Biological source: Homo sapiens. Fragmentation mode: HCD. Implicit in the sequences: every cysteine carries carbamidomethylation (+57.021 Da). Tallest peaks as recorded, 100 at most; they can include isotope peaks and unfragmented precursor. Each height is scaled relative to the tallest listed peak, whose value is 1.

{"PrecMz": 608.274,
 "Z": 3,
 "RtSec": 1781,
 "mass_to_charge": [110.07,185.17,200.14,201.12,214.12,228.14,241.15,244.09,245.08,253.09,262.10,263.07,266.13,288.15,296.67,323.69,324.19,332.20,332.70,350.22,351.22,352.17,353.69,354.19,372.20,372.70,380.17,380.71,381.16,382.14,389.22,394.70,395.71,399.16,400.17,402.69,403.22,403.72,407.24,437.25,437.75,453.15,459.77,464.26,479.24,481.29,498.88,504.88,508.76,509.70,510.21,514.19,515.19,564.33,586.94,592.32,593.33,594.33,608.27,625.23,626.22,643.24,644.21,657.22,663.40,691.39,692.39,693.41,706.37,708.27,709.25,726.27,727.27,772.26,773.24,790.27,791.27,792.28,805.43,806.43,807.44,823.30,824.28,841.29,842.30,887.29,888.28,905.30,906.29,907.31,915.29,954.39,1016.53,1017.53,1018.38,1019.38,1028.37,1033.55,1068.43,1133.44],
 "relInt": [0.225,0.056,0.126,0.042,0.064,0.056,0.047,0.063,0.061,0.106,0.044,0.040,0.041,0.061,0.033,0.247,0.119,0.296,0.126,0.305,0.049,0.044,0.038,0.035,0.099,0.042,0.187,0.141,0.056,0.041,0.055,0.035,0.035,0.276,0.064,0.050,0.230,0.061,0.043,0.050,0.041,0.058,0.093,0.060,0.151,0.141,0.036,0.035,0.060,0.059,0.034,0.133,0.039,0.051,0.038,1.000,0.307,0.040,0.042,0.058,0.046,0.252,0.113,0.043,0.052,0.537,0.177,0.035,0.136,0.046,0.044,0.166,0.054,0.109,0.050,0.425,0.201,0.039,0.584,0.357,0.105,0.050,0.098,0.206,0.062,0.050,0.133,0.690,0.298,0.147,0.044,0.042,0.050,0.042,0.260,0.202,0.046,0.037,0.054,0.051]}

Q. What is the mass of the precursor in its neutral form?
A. The value is 1821.800 Da, the product of (m/z − 1.00728) and 3.

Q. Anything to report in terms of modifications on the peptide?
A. Modified: yes (oxidation on M11).

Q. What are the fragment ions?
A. 110.07 imm(H) | 185.17 a2 | 200.14 QV-CO internal | 214.12 VN internal | 228.14 QV internal | 244.09 y2-H2O | 245.08 y2-NH3 | 253.09 DH internal | 262.10 y2 | 263.07 DM(+15.99) internal | 266.13 HQ internal | 288.15 b6-NH3++ | 296.67 b6++ | 332.20 b3-H2O | 350.22 b3 | 351.22 b3 13C | 380.17 HGGQ internal | 381.16 y3-H2O | 382.14 y3-NH3 | 389.22 b4-H2O | 394.70 b8-NH3++ | 399.16 y3 | 400.17 y3 13C | 403.22 b8++ | 403.72 b8++ 13C | 407.24 b4 | 453.15 y7++ | 459.77 b9++ | 464.26 b5 | 508.76 b10-NH3++ | 509.70 y8++ | 514.19 y4 | 564.33 a6 | 586.94 p-CH4SO+++ | 592.32 b6 | 593.33 b6 13C | 608.27 p+++ | 625.23 y5-H2O | 643.24 y5 | 691.39 b7 | 692.39 b7 13C | 726.27 y6-CH4SO | 772.26 y6-H2O | 773.24 y6-NH3 | 790.27 y6 | 791.27 y6 13C | 792.28 y6 13C2 | 805.43 b8 | 806.43 b8 13C | 807.44 b8 13C2 | 841.29 y7-CH4SO | 842.30 y7-CH4SO 13C | 887.29 y7-H2O | 888.28 y7-NH3 | 905.30 y7 | 906.29 y7 13C | 1016.53 b10-NH3 | 1017.53 b10-NH3 13C | 1018.38 y8 | 1019.38 y8 13C | 1033.55 b10 | 1068.43 y9-CH4SO

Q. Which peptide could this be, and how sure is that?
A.
1. LVHGGQVNLDM(+15.99)EDHQD: 99%